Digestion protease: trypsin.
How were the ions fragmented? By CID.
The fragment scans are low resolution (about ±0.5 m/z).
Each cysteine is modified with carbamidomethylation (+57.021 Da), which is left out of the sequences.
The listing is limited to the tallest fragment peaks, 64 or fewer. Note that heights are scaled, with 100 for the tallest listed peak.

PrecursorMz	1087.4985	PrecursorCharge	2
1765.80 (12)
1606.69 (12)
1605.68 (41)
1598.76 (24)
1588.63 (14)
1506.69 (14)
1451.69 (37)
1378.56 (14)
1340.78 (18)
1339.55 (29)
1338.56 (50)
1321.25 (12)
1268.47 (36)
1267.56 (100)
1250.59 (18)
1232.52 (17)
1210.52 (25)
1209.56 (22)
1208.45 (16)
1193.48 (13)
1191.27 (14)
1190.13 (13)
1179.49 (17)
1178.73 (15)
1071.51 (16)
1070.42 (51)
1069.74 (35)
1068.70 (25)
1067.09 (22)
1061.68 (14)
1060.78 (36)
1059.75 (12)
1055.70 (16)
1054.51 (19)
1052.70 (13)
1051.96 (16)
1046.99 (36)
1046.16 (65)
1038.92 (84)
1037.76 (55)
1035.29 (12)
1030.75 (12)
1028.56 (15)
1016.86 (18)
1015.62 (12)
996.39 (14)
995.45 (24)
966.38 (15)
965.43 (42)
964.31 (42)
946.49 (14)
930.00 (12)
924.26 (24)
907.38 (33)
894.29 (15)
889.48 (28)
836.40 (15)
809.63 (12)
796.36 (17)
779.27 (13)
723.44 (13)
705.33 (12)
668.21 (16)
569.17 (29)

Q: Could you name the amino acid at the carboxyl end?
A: K (lysine).

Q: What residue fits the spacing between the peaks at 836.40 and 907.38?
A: The gap equals 70.98 and corresponds to alanine (A), which has a residue mass of 71.04.

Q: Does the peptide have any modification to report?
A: Negative.

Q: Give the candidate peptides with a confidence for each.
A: TEMDVFLAGNTAQQVCDFK
Est. probability: 99%

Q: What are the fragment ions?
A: y11 1267.56, y12 1338.56, b9 964.31, b15 1605.68, y13 1451.69, y11 iso1 1268.47, b8 907.38, y12 iso1 1339.55, y4 569.17, y10 1210.52, y7 924.26, y14 1598.76, y8 995.45, b12 1250.59, b12-H2O 1232.52, b11 1179.49, y6 796.36, y5 668.21, b7 836.40, y8 iso1 996.39, b14 1506.69, b13 1378.56, b9-H2O 946.49, b15-NH3 1588.63, y6-NH3 779.27, y10-NH3 1193.48, b15 iso1 1606.69, b6-H2O 705.33, b16 1765.80

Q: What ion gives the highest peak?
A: The ion observed at m/z 1267.56 is y11. It represents the last 11 residues (GNTAQQVCDFK), charge 1+.

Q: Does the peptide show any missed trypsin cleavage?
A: Zero missed sites.

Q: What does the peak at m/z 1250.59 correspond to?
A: Identity of m/z 1250.59: b12 - the first 12 residues (TEMDVFLAGNTA), charge 1+.

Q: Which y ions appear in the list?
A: y4, y5, y6, y7, y8, y10, y11, y12, y13 and y14.